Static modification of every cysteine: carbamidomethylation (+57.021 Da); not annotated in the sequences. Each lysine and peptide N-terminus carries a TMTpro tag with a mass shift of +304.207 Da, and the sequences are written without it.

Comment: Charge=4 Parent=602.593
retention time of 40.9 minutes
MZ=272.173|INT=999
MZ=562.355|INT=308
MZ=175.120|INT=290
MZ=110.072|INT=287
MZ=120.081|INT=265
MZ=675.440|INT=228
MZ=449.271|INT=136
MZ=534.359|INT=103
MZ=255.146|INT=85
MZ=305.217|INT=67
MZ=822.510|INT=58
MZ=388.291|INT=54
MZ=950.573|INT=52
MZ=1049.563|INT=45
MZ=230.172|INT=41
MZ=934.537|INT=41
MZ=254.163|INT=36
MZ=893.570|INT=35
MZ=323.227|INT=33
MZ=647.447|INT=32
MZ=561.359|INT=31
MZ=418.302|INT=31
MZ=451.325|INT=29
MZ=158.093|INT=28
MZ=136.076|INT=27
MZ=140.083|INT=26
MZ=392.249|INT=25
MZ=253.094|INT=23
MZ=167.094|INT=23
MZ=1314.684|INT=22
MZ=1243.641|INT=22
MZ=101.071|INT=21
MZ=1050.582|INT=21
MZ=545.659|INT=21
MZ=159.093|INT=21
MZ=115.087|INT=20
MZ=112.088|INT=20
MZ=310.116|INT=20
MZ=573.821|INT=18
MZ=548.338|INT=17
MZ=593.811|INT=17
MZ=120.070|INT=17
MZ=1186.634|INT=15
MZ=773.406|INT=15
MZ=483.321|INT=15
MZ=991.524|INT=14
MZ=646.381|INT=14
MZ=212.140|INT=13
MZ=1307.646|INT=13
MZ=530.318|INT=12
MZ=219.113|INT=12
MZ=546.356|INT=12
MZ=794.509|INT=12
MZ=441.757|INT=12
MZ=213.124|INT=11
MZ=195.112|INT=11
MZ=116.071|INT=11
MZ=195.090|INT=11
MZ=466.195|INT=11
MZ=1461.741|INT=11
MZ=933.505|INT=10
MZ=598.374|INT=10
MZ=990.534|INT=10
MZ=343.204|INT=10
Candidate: SGIIFAGHDKWSLDPR - almost certain
Molecular formula: C98[13C]14H173N25[15N]4O29 | Calculated mass: 2406.3305 Da | Explained intensity: 81% | Bonds covered: 9 of 15 | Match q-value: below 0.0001 | Observed mass: 2406.343 Da | Residues the ladder does not order: A6-G7, H8-K10, W11-D14
Labelled peaks: 175.120: y1 | 272.173: y2 | 773.406: y6 | 392.249: b1 | 449.271: b2 | 562.355: b3 | 675.440: b4 | 822.510: b5 | 950.573: b7 | 545.659: b10^3 | 158.093: y1-NH3 | 254.163: y2-H2O | 255.146: y2-NH3 | 534.359: a3 | 647.447: a4 | 794.509: a5 | 167.094: int. GH-CO | 195.090: int. GH | 219.113: int. FA | 253.094: int. HD | 310.116: int. GHD | 548.338: int. DK | 110.072: immonium H | 112.088: immonium R-NH3 | 120.081: immonium F | 159.093: immonium W | 305.217: tag ion

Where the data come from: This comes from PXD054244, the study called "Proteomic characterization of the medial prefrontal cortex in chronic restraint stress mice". The sample was obtained from Mus musculus. The sample: material: medial prefrontal cortex. For digestion, trypsin was used. Spectra were acquired on Orbitrap Fusion Lumos.